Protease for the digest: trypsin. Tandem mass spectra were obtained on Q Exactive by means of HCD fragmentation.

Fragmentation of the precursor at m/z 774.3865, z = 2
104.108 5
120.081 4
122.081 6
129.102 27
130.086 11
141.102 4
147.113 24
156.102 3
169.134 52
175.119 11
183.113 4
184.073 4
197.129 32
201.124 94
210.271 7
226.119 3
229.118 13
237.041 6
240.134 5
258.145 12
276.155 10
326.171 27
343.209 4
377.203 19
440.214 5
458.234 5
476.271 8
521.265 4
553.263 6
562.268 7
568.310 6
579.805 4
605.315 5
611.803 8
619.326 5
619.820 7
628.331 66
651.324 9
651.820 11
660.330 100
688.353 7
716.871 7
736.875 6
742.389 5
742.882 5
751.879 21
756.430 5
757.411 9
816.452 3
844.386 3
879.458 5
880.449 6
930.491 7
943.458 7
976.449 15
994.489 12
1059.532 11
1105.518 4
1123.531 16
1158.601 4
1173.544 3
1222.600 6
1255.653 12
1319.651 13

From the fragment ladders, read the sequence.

Precursor record: m/z 774.3865 | charge 2+ | neutral mass 1546.758 Da.

y ladder as read from the C-terminus, with water plus a proton (19.018) as the base:
y1 147.113: +128.095 = K
y2 276.155: +129.042 = E
y3 377.203: +101.048 = T
y4 476.271: +99.068 = V
y5 605.315: +129.044 = E
y7 880.449: +275.134 = a gap that may be F + Q, or K + M(+15.99) (this step gives no order)
y8 994.489: +114.040 = N
y9 1123.531: +129.042 = E
y10 1222.600: +99.069 = V
y11 1319.651: +97.051 = P
From the end of the y ladder to the whole peptide (MH+): 228.11 = a gap that may be D + L/I, or E + V (this step gives no order)

b ladder as read from the N-terminus, with a proton (1.007) as the base:
b2 229.118: +228.111 = a gap that may be D + L/I, or E + V, or M + P (this step gives no order)
b3 326.171: +97.053 = P
b 943.458: +617.287 = an open gap

The steps fix <gap 228.111>PVEN<gap 275.134>EVTEK, where a mass stands for residues that they leave open.

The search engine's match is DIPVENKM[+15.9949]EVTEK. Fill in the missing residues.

DI weighs 228.111, for the gap of 228.111.
KM[+15.9949] weighs 275.130, for the gap of 275.134.
Peptide mass: 1546.755 Da (calculated).

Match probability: 0.99
Peak identities:
129.102 y1-H2O
130.086 y1-NH3
147.113 y1
169.134 int. PV-CO
197.129 int. PV
201.124 a2
229.118 b2
258.145 y2-H2O
276.155 y2
326.171 b3
377.203 y3
440.214 int. PVEN
476.271 y4
553.263 y9-H2O(2+)
562.268 y9(2+)
568.310 int. PVENK
579.805 y10-CH4SO(2+)
605.315 y5
611.803 y10(2+)
628.331 y11-CH4SO(2+)
651.324 y11-H2O(2+)
651.820 y11-NH3(2+)
660.330 y11(2+)
688.353 y6-CH4SO
716.871 y12(2+)
742.389 precursor-CH4SO(2+)
816.452 y7-CH4SO
879.458 b8-CH4SO
880.449 y7
930.491 y8-CH4SO
943.458 b8
994.489 y8
1059.532 y9-CH4SO
1105.518 y9-H2O
1123.531 y9
1158.601 y10-CH4SO
1222.600 y10
1255.653 y11-CH4SO
1319.651 y11